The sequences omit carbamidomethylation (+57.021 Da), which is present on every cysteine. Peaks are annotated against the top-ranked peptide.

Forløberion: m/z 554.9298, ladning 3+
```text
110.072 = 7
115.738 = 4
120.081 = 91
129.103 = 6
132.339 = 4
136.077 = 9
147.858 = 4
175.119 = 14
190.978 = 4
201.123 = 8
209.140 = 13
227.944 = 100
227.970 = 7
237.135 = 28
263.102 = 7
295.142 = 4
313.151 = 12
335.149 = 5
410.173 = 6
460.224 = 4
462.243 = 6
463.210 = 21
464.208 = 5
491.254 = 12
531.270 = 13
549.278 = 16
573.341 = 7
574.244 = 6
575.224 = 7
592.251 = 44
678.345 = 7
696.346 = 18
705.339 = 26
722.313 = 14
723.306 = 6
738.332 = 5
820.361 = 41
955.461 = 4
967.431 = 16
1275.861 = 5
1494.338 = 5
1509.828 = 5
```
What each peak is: [(110.072, "Imm-H"), (120.081, "Imm-F"), (175.119, "y1"), (209.140, "a2"), (237.135, "b2"), (263.102, "FD internal"), (295.142, "FF internal"), (313.151, "PGAS internal"), (335.149, "y2"), (410.173, "FFD internal"), (462.243, "b5"), (463.210, "y3"), (531.270, "b6-H2O"), (549.278, "b6"), (574.244, "y4-H2O"), (575.224, "y4-NH3"), (592.251, "y4"), (696.346, "b7"), (705.339, "y5"), (820.361, "y6"), (967.431, "y7")]
Candidates, best first:
  HVPGASFFDIEQCR (0.99)
Elemental formula: C73H107N21O22S
Monoisotopic mass: 1661.7620 Da
Matched intensity: 64%
Cleavages seen: 10 of 13
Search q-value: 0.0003
Measured neutral mass: 1661.768 Da

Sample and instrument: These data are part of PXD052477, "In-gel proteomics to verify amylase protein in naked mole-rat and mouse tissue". Species listed for the study: Mus musculus and Heterocephalus glaber. Experimental condition: extract: in-gel tryptic digest. Peptides were generated by digestion with trypsin. The instrument was Orbitrap Exploris 480, and the fragmentation method was HCD.